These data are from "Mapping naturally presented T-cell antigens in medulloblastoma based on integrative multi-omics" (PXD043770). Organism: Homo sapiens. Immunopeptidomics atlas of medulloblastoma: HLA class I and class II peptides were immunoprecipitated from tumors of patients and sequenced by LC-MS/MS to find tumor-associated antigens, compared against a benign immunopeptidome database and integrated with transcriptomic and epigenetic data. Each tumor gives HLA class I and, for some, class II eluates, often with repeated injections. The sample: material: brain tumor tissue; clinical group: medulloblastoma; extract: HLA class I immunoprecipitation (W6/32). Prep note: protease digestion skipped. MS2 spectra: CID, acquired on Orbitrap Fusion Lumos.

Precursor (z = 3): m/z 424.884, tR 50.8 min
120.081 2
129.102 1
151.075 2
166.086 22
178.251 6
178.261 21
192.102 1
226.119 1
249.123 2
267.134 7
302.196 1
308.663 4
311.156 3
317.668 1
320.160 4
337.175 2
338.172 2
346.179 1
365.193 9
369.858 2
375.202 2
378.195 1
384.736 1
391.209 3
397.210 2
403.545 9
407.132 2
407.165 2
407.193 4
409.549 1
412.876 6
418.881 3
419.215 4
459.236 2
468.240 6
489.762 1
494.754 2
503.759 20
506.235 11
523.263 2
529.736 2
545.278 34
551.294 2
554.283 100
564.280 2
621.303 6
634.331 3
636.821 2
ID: RSFDKGPFATF
ID confidence: secure, 99%
PTMs: none
Molecular formula: C60H85N15O16
Calculated mass: 1271.6299 Da
Intensity explained: 75%
Bond coverage: 7 of 10
From protein: WD repeat-containing protein 82 (WDR82, Q6UXN9)
Species: Homo sapiens
Neutral mass: 1271.630 Da
Stretches of unproven order: R1-F3, P7-F8
Ions assigned: 120.081 is immonium F; 166.086 is y1; 249.123 is y2-H2O; 267.134 is y2; 308.663 is b5-H2O++; 317.668 is b5++; 320.160 is y3-H2O; 337.175 is b6-H2O++; 338.172 is y3; 346.179 is b6++; 375.202 is y7-H2O++; 391.209 is b3; 418.881 is p-H2O+++; 419.215 is p-H2O+++ isotope; 459.236 is b8-H2O++; 468.240 is b8++; 494.754 is b9-H2O++; 503.759 is b9++; 506.235 is b4; 545.278 is b10-H2O++; 554.283 is b10++; 564.280 is y5-H2O; 621.303 is y6-H2O; 634.331 is b5; 636.821 is p++